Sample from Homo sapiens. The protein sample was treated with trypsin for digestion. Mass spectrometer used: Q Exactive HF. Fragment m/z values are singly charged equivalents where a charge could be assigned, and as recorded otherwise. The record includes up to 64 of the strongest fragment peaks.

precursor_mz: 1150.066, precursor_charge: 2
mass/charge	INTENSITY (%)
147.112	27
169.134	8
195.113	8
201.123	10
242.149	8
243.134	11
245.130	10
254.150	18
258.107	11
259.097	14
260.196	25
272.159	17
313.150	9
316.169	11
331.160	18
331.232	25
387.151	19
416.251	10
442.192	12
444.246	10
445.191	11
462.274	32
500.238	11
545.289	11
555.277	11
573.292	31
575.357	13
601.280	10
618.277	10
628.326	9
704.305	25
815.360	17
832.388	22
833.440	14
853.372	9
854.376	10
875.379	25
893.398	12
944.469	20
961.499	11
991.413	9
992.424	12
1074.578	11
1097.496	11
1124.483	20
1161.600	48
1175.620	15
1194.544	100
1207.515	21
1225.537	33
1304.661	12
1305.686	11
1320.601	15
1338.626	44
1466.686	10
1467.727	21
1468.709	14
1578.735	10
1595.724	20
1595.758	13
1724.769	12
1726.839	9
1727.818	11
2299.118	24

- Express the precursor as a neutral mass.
  2298.117 Da, i.e. (m/z − 1.00728) × 2.

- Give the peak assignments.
  y1 (147.112), int. LQ (242.149), int. LE (243.134), int. LM (245.130), int. QE (258.107), y2 (260.196), b3-H2O (313.150), int. LMA (316.169), b3 (331.160), y3 (331.232), int. QEE (387.151), a4 (416.251), b4 (444.246), int. SDLE (445.191), y4 (462.274), a5 (545.289), b5-H2O (555.277), b5 (573.292), y5 (575.357), b7-NH3 (815.360), b7 (832.388), y7 (833.440), b14-NH3²⁺ (854.376), y8-NH3 (944.469), y8 (961.499), y9 (1074.578), b9 (1124.483), y10 (1175.620), b10-H2O (1207.515), b10 (1225.537), y11 (1304.661), b11-H2O (1320.601), b11 (1338.626), b12 (1466.686), y12 (1467.727), b13 (1595.724), b14 (1724.769), y14 (1726.839), parent (2299.118)

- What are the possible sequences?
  {"KSDLEMQYETLQEELMALK": "99%"}

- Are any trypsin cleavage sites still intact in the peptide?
  1, namely after K1.

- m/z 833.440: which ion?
  m/z 833.440, ion y7, the last 7 residues (EELMALK), charge 1+.

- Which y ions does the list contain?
  y1, y2, y3, y4, y5, y7, y8, y9, y10, y11, y12 and y14.

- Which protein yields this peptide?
  Keratin, type I cytoskeletal 9 (KRT9, P35527), residues 271 to 289.